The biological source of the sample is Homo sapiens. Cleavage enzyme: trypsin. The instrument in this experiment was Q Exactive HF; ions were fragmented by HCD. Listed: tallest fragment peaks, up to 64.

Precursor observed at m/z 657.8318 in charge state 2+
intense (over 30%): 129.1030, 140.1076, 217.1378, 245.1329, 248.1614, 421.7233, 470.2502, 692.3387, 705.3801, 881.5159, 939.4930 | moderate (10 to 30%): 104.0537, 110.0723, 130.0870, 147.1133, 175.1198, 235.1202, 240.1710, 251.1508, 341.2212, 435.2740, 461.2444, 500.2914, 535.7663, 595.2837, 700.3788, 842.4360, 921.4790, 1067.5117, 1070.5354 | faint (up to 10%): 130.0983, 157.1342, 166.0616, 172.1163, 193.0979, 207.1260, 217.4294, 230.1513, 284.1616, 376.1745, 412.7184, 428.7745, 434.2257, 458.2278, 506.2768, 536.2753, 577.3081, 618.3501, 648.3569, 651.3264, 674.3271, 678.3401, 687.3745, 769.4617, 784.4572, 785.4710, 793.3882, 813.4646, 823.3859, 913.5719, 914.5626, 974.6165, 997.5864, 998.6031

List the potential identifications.
MLMPHSK[Propionyl]ADTK
Confidence in the match: probable, 90%

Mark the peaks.
147.1133 -> y1 +K, 248.1614 -> y2 +T, 434.2257 -> y4 +AD, 618.3501 -> y5 +K[Propionyl], 705.3801 -> y6 +S, 842.4360 -> y7 +H, 421.7233 -> y7++, 939.4930 -> y8 +P, 470.2502 -> y8++, 1070.5354 -> y9 +M, 535.7663 -> y9++, 245.1329 -> b2 +ML, 376.1745 -> b3 +M, 1067.5117 -> b9, 129.1030 -> y1-H2O, 130.0870 -> y1-NH3, 230.1513 -> y2-H2O, 687.3745 -> y6-H2O, 412.7184 -> y7-H2O++, 921.4790 -> y8-H2O, 461.2444 -> y8-H2O++, 217.1378 -> a2, 207.1260 -> int PH-CO, 235.1202 -> int PH, 458.2278 -> int SK[Propionyl]AD, 506.2768 -> int PHSK[Propionyl], 577.3081 -> int PHSK[Propionyl]A, 692.3387 -> int PHSK[Propionyl]AD, 104.0537 -> imm. M, 110.0723 -> imm. H

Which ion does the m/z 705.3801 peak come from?
mz=705.3801; ion=y6; description=the last 6 residues (SKADTK), charge 1+

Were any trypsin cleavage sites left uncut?
Missed cleavages: none.